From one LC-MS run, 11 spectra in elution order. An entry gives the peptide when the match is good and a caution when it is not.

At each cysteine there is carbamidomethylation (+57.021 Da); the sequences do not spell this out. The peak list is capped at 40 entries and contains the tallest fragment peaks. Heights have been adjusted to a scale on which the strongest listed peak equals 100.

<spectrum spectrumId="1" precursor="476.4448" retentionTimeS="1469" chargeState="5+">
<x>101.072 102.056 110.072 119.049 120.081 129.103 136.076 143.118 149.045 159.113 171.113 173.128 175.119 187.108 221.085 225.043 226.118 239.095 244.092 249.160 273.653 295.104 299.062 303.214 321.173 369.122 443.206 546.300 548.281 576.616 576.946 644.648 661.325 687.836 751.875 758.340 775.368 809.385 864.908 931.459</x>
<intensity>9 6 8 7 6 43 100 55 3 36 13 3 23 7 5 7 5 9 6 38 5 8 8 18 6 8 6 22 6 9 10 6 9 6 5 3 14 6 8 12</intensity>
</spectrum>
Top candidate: AVYISVQDKEGEKGVNN[Deamidated]GGEKR
Estimated confidence: 0.98
Calculated monoisotopic mass: 2377.1874 Da
Peak assignments:
175.119,y_1
303.214,y_2
546.300,y_5
273.653,y_5 2+
661.325,y_6
775.368,y_7
931.459,y_9
687.836,y_13 2+
751.875,y_14 2+
644.648,y_18 3+
171.113,b_2
758.340,y_7-NH3
864.908,y_16-NH3 2+
143.118,a_2
159.113,int SV-CO
187.108,int SV
244.092,int QD
101.072,immonium Q
102.056,immonium E
136.076,immonium Y

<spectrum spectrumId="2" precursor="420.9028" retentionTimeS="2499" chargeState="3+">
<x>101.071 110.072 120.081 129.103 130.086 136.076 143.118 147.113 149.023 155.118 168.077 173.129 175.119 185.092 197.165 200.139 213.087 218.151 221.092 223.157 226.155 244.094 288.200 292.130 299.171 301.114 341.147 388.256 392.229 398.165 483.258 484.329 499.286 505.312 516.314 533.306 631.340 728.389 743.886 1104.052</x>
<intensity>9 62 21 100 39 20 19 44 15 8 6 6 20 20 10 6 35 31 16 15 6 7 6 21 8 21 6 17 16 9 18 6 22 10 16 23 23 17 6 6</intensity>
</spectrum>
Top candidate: KYGALPDQGIAK
Estimated confidence: 0.99
Calculated monoisotopic mass: 1259.6874 Da
Peak assignments:
147.113,y_1
218.151,y_2
388.256,y_4
516.314,y_5
631.340,y_6
728.389,y_7
533.306,b_5
129.103,y_1-H2O
130.086,y_1-NH3
200.139,y_2-H2O
499.286,y_5-NH3
505.312,a_5
292.130,int YGA
299.171,int QGI
301.114,int DQG
341.147,int PDQ
398.165,int PDQG
101.071,immonium Q
136.076,immonium Y

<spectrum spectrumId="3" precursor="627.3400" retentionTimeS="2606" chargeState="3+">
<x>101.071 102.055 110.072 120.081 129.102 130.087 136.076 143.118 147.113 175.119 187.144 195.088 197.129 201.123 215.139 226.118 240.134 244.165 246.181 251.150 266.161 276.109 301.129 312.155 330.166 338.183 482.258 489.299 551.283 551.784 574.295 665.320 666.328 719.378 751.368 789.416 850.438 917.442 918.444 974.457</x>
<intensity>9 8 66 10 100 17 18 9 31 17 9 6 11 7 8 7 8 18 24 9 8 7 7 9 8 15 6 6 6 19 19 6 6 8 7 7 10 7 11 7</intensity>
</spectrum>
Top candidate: LTDIHGNVLQYHKDVK
Estimated confidence: 0.99
Calculated monoisotopic mass: 1878.9952 Da
Peak assignments:
147.113,y_1
246.181,y_2
489.299,y_4
789.416,y_6
719.378,y_12 2+
215.139,b_2
330.166,b_3
751.368,b_7
850.438,b_8
482.258,b_9 2+
129.102,y_1-H2O
130.087,y_1-NH3
197.129,b_2-H2O
312.155,b_3-H2O
187.144,a_2
195.088,int HG
251.150,int IH
266.161,int HK
301.129,int YH
101.071,immonium Q
110.072,immonium H
136.076,immonium Y

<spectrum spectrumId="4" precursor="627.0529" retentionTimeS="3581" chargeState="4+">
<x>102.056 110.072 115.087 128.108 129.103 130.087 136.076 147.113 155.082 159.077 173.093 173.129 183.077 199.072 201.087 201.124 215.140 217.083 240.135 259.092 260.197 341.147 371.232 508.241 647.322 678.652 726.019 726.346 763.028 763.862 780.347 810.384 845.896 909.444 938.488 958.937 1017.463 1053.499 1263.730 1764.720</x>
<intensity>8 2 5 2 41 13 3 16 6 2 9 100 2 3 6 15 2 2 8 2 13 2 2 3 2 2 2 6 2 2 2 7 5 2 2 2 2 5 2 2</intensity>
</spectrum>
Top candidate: SLEAQ[Deamidated]ADKYSTKEDKYEEEIK
Estimated confidence: 0.70
Next best: SLEAQADKYSTKEDKYEEEIK selected as M+1 [0.20]
The 1 Da shift has two readings: isotope or deamidation.
Peak assignments (best match):
147.113,y_1
260.197,y_2
647.322,y_5
810.384,y_6
938.488,y_7
1053.499,y_8
726.019,y_18 3+
201.124,b_2
129.103,y_1-H2O
130.087,y_1-NH3
371.232,y_3-H2O
173.129,a_2
173.093,int EA-CO
183.077,int EA-H2O
201.087,int EA
259.092,int EE
102.056,immonium E
136.076,immonium Y

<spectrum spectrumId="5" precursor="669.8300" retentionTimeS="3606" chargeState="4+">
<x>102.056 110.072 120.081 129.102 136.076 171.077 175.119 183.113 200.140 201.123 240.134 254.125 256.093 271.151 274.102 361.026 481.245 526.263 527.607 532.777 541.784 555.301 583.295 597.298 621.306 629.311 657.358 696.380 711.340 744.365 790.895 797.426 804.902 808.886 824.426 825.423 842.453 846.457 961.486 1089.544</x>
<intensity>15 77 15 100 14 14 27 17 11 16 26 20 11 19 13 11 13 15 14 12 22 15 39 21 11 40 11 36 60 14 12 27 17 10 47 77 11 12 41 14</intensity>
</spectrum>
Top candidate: RSQLDLELEIENM[Oxidation]GAHLNAYTSR
Estimated confidence: 0.90
Calculated monoisotopic mass: 2675.2973 Da
Peak assignments:
175.119,y_1
526.263,y_4
597.298,y_5
711.340,y_6
824.426,y_7
961.486,y_8
481.245,y_8 2+
1089.544,y_10
102.056,immonium E
110.072,immonium H
136.076,immonium Y

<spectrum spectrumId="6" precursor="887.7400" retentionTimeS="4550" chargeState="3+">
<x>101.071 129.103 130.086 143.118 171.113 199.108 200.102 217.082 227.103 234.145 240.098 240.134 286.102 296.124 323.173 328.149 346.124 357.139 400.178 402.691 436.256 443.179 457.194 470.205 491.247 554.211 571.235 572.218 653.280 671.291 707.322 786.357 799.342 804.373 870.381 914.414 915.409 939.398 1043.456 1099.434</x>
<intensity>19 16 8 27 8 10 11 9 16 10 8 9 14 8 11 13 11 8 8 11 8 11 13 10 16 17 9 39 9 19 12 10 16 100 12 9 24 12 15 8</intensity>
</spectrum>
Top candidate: AVPETEDVQ[Deamidated]ASVSDTAQQPSEEQSK
Estimated confidence: 0.35
Next best: AVPETEDVQASVSDTAQQPSEEQSK selected as M+1 [0.15]; AVPETEDVQASVSDTAQ[Deamidated]QPSEEQSK [0.10]; none of these [0.40]
Peak assignments (best match):
234.145,y_2
491.247,y_4
707.322,y_6
804.373,y_7
402.691,y_7 2+
171.113,b_2
129.103,y_1-H2O
130.086,y_1-NH3
786.357,y_7-H2O
915.409,y_8-NH3
1043.456,y_9-NH3
143.118,a_2
199.108,int PE-CO
200.102,int AQ
217.082,int DT
227.103,int PE
328.149,int PET
346.124,int TED
443.179,int PSEE
457.194,int PETE
571.235,int PSEEQ
572.218,int PETED
671.291,int PETEDV
101.071,immonium Q

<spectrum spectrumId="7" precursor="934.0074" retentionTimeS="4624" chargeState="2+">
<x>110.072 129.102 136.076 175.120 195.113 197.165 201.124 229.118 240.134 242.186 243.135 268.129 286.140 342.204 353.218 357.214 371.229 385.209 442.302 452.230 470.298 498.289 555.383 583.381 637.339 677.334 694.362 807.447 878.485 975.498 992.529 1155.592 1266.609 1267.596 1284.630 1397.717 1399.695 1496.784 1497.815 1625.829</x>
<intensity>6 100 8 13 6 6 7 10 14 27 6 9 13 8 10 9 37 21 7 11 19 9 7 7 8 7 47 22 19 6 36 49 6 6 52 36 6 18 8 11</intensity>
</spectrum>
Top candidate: LKEVLEYNAIGGKYNR
Estimated confidence: 0.99
Calculated monoisotopic mass: 1865.9999 Da
Peak assignments:
175.120,y_1
452.230,y_3
637.339,y_5
694.362,y_6
807.447,y_7
878.485,y_8
992.529,y_9
1155.592,y_10
1284.630,y_11
1397.717,y_12
1496.784,y_13
1625.829,y_14
242.186,b_2
371.229,b_3
470.298,b_4
583.381,b_5
677.334,y_6-NH3
975.498,y_9-NH3
1267.596,y_11-NH3
353.218,b_3-H2O
442.302,a_4
555.383,a_5
201.124,int EV-CO
229.118,int EV
243.135,int LE
342.204,int EVL
357.214,int KEV
136.076,immonium Y

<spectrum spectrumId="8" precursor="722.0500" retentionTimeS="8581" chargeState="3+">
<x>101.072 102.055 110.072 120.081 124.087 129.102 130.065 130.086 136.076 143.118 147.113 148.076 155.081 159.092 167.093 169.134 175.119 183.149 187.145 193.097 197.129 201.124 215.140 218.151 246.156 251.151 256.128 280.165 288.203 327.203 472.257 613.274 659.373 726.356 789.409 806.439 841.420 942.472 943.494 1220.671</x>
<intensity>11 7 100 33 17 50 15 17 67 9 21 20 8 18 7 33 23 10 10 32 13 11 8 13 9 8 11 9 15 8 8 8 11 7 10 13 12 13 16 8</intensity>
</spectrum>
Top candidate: TGPVTLHTQ[Deamidated]TAIHFAEQIAK
Estimated confidence: 0.65
Next best: TGPVTLHTQTAIHFAEQIAK selected as M+1 [0.25]
The 1 Da shift has two readings: isotope or deamidation.
Peak assignments (best match):
147.113,y_1
218.151,y_2
659.373,y_6
806.439,y_7
943.494,y_8
472.257,y_8 2+
256.128,b_3
129.102,y_1-H2O
130.086,y_1-NH3
201.124,y_2-NH3
789.409,y_7-NH3
101.072,immonium Q
102.055,immonium E
110.072,immonium H
120.081,immonium F

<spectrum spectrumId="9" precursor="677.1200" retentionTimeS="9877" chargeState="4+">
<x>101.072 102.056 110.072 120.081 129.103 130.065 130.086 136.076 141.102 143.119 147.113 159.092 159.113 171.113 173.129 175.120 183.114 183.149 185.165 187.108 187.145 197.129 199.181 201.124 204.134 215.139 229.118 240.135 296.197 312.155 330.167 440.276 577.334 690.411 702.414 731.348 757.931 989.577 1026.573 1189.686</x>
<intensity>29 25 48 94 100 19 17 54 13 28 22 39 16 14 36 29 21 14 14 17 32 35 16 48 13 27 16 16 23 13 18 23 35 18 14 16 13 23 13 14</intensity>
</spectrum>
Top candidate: LSELSNSQQSVQTLSLWLIHHRK selected as M+1
Estimated confidence: 0.90
Calculated monoisotopic mass: 2703.4456 Da
Peak assignments:
147.113,y_1
440.276,y_3
577.334,y_4
690.411,y_5
989.577,y_7
1189.686,y_9
702.414,y_11 2+
201.124,b_2
330.167,b_3
731.348,b_7
129.103,y_1-H2O
130.086,y_1-NH3
757.931,y_12-NH3 2+
183.114,b_2-H2O
312.155,b_3-H2O
173.129,a_2
101.072,immonium Q
102.056,immonium E
110.072,immonium H
159.092,immonium W

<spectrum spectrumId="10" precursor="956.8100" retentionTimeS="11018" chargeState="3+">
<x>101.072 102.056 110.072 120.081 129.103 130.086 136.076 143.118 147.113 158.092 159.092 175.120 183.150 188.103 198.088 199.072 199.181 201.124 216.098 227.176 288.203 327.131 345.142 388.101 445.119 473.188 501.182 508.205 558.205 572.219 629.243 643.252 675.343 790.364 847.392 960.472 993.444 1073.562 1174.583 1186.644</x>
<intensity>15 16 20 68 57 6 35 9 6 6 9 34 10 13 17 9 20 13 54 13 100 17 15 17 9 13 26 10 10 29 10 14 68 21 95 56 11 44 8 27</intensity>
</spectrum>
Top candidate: NTEYFNQLKDNSNIILLGDSQGDLR selected as M+1
Estimated confidence: 0.80
Next best: none of these [0.20]
Peak assignments:
175.120,y_1
288.203,y_2
675.343,y_6
790.364,y_7
847.392,y_8
960.472,y_9
1073.562,y_10
1186.644,y_11
216.098,b_2
345.142,b_3
508.205,b_4
158.092,y_1-NH3
198.088,b_2-H2O
199.072,b_2-NH3
327.131,b_3-H2O
188.103,a_2
199.181,int II-CO
227.176,int II
101.072,immonium Q
102.056,immonium E
120.081,immonium F
136.076,immonium Y

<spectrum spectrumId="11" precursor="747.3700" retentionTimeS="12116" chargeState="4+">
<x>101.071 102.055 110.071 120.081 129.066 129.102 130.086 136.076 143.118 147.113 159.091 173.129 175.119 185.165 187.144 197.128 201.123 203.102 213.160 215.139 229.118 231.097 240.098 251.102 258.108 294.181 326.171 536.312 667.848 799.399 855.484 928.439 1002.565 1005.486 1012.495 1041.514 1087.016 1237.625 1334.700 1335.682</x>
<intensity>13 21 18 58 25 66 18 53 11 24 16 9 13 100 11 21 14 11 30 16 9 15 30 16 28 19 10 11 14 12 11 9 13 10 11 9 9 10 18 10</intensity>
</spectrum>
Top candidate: LVEQLTEYSTDKDEPPKDVFDELFK selected as M+1
Estimated confidence: 0.85
Next best: none of these [0.15]
Calculated monoisotopic mass: 2984.4543 Da
Peak assignments:
147.113,y_1
294.181,y_2
536.312,y_4
326.171,y_5 2+
1012.495,y_8
1334.700,y_11
667.848,y_11 2+
1005.486,y_17 2+
1087.016,y_18 2+
213.160,b_2
129.102,y_1-H2O
130.086,y_1-NH3
185.165,a_2
187.144,int LT-CO
197.128,int LT-H2O
201.123,int VE-CO
203.102,int TE-CO
215.139,int LT
229.118,int VE
231.097,int TE
240.098,int EQ-H2O
251.102,int YS
258.108,int EQ
101.071,immonium Q
102.055,immonium E
120.081,immonium F
136.076,immonium Y

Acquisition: Species sampled: Homo sapiens. Sample conditions: material: peripheral blood mononuclear cells; treatment: untreated control; extract: cytoplasmic proteins; method: LC-MS/MS, Q Exactive. Digestion was done with trypsin. These are HCD spectra.